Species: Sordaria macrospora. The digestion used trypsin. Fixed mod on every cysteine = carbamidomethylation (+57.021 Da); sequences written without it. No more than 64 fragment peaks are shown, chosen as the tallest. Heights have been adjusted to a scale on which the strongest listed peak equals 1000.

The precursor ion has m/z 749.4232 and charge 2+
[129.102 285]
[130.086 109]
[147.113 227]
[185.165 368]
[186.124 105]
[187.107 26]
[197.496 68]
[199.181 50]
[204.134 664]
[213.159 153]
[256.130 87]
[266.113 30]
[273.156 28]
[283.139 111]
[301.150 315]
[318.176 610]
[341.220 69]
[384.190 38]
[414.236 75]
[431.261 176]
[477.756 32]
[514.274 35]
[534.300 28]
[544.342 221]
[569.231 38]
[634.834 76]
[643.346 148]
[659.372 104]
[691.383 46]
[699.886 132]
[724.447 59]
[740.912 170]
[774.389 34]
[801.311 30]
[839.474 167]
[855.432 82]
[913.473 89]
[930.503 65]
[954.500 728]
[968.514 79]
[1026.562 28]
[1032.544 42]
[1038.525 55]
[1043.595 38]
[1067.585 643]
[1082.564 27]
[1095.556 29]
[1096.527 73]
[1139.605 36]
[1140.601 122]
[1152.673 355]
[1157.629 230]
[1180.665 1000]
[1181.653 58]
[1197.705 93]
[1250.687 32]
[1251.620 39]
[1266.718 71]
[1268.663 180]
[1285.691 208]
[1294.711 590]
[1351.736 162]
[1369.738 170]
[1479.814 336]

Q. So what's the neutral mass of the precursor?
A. 1496.832 Da, which is the difference m/z − 1.00728 multiplied by 2.

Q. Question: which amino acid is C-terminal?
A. Lysine, K.

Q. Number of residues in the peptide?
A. 13 residues in total.

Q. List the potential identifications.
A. VLQNLRDDLLNGK [99%]

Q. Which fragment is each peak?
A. y1-H2O = 129.102, y1-NH3 = 130.086, y1 = 147.113, a2 = 185.165, y2-H2O = 186.124, y2-NH3 = 187.107, y2 = 204.134, b2 = 213.159, y3-NH3 = 301.150, y3 = 318.176, b3 = 341.220, y4-NH3 = 414.236, y4 = 431.261, b8++ = 477.756, b9++ = 534.300, y5 = 544.342, y11-NH3++ = 634.834, y11++ = 643.346, y6 = 659.372, y12-NH3++ = 691.383, y12++ = 699.886, b6 = 724.447, parent-NH3++ = 740.912, y7 = 774.389, b7 = 839.474, y8-NH3 = 913.473, y8 = 930.503, b8 = 954.500, y9-NH3 = 1026.562, y9 = 1043.595, b9 = 1067.585, y10-H2O = 1139.605, y10-NH3 = 1140.601, a10 = 1152.673, y10 = 1157.629, b10 = 1180.665, a11 = 1266.718, y11-NH3 = 1268.663, y11 = 1285.691, b11 = 1294.711, b12 = 1351.736

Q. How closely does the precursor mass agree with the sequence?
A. From the calculated m/z, 749.4228, an error of +0.5 ppm follows.